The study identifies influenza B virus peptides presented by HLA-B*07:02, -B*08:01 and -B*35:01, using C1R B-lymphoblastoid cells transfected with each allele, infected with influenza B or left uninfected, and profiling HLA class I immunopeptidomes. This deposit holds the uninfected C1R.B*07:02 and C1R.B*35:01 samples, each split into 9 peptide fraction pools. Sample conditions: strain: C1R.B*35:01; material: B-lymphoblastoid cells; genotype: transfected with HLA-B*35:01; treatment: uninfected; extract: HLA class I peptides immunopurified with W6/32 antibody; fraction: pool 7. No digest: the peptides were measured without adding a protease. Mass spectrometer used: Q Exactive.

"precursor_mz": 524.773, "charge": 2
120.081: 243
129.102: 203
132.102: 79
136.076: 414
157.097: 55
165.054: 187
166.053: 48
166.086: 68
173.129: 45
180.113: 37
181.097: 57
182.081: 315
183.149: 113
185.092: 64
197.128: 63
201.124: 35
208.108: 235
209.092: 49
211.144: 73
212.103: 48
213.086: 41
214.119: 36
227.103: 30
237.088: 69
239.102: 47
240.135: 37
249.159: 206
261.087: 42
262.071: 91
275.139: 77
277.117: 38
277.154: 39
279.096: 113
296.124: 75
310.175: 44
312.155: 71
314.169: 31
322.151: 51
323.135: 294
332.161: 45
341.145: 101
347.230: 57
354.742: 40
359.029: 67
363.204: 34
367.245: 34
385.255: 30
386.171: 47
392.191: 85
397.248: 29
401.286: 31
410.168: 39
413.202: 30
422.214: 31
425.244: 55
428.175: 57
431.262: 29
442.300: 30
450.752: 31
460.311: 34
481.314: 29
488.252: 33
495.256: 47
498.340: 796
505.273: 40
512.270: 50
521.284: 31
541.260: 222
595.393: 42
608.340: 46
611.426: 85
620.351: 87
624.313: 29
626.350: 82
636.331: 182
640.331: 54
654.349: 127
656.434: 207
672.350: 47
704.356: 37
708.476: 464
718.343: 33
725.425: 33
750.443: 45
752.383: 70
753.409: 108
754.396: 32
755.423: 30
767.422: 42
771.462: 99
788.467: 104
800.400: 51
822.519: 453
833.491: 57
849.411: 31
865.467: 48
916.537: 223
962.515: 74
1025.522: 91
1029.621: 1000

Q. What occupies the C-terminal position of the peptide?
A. Y (tyrosine).

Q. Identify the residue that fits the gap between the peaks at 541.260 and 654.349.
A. The gap equals 113.089 and corresponds to leucine or isoleucine (L/I), which has a residue mass of 113.084.

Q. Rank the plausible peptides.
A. LPENSIVNY (confidence 98%)

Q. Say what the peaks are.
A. 136.076: imm. Y; 182.081: y1+; 183.149: a2+; 211.144: b2+; 279.096: y2-NH3+; 296.124: y2+; 541.260: b5+; 626.350: a6+; 636.331: b6-H2O+; 654.349: b6+; 753.409: b7+
Another precursor seems to contribute: QPNPLPLRL, 2+, precursor 524.32. Ions: 132.102: y1+; 401.286: y3+; 498.340: y4+; 611.426: y5+; 708.476: y6+; 822.519: y7+; 916.537: b8+